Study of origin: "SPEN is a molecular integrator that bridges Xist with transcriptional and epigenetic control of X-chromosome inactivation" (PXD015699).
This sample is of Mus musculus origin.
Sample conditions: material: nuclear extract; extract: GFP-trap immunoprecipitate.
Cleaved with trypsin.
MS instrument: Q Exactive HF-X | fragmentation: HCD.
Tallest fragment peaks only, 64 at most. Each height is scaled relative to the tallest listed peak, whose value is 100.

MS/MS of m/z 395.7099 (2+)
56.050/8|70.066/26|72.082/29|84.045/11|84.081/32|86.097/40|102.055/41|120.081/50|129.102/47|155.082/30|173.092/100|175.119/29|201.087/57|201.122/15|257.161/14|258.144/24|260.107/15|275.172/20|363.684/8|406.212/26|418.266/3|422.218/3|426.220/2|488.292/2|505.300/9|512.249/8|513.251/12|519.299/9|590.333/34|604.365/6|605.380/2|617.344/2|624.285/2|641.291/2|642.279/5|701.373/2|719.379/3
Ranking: {"AEALMQK": 0.99}
Formula: C33H59N9O11S; Calculated mass: 789.4055 Da; Mass error: -0.3 ppm; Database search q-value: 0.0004; Taxon: Mus musculus
Labelled peaks: immonium E-H2O = 84.045, immonium K-NH3 = 84.081, immonium L/I = 86.097, immonium E = 102.055, y1-H2O = 129.102, a2 = 173.092, b2 = 201.087, y2-H2O = 257.161, y2-NH3 = 258.144, internal-MQ = 260.107, y2 = 275.172, y3 = 406.212, y4 = 519.299, y5 = 590.333, y6-H2O = 701.373, y6 = 719.379